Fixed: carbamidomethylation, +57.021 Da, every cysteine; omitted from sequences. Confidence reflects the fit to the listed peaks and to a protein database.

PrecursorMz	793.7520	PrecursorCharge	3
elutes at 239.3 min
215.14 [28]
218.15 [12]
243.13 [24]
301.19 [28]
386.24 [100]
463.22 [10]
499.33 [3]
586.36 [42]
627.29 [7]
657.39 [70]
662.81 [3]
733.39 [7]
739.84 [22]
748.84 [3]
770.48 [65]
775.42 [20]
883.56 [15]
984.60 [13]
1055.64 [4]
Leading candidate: IEAGKAYN[+0.9840]FEEAATLLASLPAAK
Assignment confidence: probable, 90%
Close rivals: none
Calculated mass: 2378.2369 Da | Share of listed intensity explained: 88% | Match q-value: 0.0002 | Protein match: Large ribosomal subunit protein uL1 (rplA, Q88QP4) | Organism: Pseudomonas putida | Neutral mass: 2378.234 Da | Residues the ladder does not order: I1-E2, A3-Y7, N8-E11, P20-A21, A22-K23
Assignments: 386.24 (y4), 657.39 (y7), 770.48 (y8), 586.36 (y6), 215.14 (a2), 243.13 (b2), 739.84 (b14-18^2+), 883.56 (y9), 984.60 (y10), 218.15 (y2), 627.29 (b11^2+), 733.39 (b7), 1055.64 (y11), 748.84 (b14^2+), 499.33 (y5), 662.81 (b12^2+)

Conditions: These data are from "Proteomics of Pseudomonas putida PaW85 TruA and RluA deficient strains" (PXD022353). Species sampled: Pseudomonas putida KT2440. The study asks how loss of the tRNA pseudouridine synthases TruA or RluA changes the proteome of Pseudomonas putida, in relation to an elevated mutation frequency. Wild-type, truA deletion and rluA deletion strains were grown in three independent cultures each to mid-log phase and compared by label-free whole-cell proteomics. Sample details: strain: PaW85 (KT2440 isogenic); material: whole cells; genotype: rluA deletion; medium: M9 glucose + casamino acids; time: mid-log phase. Proteins were subjected to digestion with trypsin. Recorded on LTQ Orbitrap XL.